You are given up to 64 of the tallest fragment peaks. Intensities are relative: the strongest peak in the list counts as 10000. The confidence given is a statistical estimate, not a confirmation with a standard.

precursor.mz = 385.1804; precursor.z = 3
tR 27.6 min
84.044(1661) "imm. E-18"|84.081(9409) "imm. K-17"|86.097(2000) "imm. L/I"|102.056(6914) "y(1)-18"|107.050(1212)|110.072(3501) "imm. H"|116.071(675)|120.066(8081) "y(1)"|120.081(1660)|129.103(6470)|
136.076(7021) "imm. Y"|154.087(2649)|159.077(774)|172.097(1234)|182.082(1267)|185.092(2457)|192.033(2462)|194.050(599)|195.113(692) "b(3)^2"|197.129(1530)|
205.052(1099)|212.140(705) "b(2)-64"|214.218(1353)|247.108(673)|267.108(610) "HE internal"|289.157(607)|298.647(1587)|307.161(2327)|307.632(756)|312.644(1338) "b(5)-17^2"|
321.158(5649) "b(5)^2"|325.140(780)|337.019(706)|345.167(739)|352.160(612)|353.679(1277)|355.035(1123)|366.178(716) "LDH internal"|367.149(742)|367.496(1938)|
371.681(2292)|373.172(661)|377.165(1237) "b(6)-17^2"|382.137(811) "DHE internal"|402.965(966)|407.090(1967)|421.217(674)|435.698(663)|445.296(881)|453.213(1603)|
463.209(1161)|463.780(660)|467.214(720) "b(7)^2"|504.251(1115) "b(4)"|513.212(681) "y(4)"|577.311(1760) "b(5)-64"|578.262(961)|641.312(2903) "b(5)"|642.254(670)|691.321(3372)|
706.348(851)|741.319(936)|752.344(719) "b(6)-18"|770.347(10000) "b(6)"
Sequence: KM(ox)LDHEYTT
Confidence in the match: 0.98
Mods: oxidation on M2 | Chemical formula: C49H76N12O18S | Precursor mass error: +6.3 ppm | Explained intensity: 54% | Bonds covered: 6 of 8 | Organism: Homo sapiens | Order taken from the database: K1-L3

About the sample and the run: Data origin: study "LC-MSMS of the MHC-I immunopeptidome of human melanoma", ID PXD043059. The analysed material came from Homo sapiens. Recorded for this sample: extract: MHC class I immunoprecipitated peptides. Undigested sample; no protease applied. Instrument | orbitrap.